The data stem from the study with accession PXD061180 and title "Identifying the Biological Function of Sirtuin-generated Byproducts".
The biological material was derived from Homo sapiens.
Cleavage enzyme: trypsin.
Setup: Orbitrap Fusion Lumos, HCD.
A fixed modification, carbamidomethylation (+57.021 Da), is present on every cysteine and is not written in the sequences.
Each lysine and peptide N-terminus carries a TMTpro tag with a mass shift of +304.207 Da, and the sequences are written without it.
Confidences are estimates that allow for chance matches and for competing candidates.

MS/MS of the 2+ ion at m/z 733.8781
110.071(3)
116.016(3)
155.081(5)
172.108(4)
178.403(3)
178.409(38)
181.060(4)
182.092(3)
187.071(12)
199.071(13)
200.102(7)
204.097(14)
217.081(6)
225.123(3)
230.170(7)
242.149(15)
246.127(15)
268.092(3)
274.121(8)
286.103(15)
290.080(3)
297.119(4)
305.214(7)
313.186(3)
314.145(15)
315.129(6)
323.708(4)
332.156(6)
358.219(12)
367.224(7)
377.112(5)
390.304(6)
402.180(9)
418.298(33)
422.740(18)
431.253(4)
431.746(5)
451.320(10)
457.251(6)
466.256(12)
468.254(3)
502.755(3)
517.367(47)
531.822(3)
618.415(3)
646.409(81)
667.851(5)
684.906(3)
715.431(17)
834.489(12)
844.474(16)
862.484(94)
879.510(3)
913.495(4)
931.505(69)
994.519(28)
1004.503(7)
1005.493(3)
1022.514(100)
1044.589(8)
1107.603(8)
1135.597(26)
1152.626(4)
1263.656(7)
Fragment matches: 204.097 = y2, 332.156 = y3, 418.298 = b1, 517.367 = b2, 646.409 = b3, 862.484 = b5, 1022.514 = b6, 1135.597 = b7, 1263.656 = b8, 187.071 = y2-NH3, 314.145 = y3-H2O, 315.129 = y3-NH3, 715.431 = b4-H2O, 844.474 = b5-H2O, 1004.503 = b6-H2O, 390.304 = a1, 618.415 = a3, 834.489 = a5, 994.519 = a6, 1107.603 = a7, 172.108 = QA-CO internal, 199.071 = ES-H2O internal, 200.102 = QA internal, 217.081 = ES internal, 242.149 = LQ internal, 246.127 = CL-CO internal, 274.121 = CL internal, 290.080 = EC internal, 313.186 = LQA internal, 377.112 = SEC internal, 402.180 = CLQ internal, 305.214 = cleaved tag
Rank 1: LVESECLQAN 0.99
Modifications: only the fixed ones
Molecular formula: C55[13C]7H104N14[15N]2O22S
Theoretical neutral mass: 1465.7407 Da
Mass error: +0.6 ppm
Bonds covered: 7 of 9
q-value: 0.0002
Protein: Thioredoxin domain-containing protein 17 (TXNDC17, Q9BRA2)
Protein positions: 105-114
Observed mass: 1465.742 Da
Order not fixed by the main ion series: S4-E5, A9-N10